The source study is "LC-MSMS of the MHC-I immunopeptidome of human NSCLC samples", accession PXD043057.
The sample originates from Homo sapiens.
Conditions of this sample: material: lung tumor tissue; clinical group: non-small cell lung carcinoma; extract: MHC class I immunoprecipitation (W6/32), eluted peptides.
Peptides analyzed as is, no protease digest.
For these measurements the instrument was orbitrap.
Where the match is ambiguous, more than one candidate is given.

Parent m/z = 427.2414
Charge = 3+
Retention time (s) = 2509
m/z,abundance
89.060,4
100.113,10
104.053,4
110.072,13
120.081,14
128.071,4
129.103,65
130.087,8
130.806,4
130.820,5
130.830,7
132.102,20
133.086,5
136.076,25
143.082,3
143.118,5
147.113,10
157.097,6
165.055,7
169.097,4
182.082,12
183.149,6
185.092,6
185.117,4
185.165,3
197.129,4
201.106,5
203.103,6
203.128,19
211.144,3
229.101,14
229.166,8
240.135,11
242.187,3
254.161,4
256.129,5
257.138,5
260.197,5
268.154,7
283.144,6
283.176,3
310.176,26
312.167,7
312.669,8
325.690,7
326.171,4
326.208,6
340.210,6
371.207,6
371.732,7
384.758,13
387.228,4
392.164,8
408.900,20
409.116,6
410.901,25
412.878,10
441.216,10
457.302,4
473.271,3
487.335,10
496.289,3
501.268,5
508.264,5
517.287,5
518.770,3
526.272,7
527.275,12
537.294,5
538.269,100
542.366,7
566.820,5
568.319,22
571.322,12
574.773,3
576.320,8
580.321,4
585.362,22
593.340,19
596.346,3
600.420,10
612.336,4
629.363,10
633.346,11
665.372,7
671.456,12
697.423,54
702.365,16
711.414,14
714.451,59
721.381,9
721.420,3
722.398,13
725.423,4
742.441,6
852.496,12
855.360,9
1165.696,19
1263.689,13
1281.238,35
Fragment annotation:
147.113,y1+ +K
310.176,y2+ +Y
441.216,y3+ +M
538.269,y4+ +P
242.187,b2+ +KL
629.363,b6+
742.441,b7+ +I
129.103,y1-H2O+
130.087,y1-NH3+
612.336,b6-NH3+
725.423,b7-NH3+
714.451,a7+
392.164,int(PMY)
104.053,immonium M
136.076,immonium Y
Peptide matches:
* KLKSDGIPMYK	almost certain, 99%
Mods: none
Chemical formula: C58H98N14O16S
Theoretical neutral mass: 1278.7006 Da
Precursor error: +1.4 ppm
Intensity explained: 31%
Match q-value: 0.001
Observed mass: 1278.702 Da
Order not fixed by the main ion series: K1-L2, K3-G6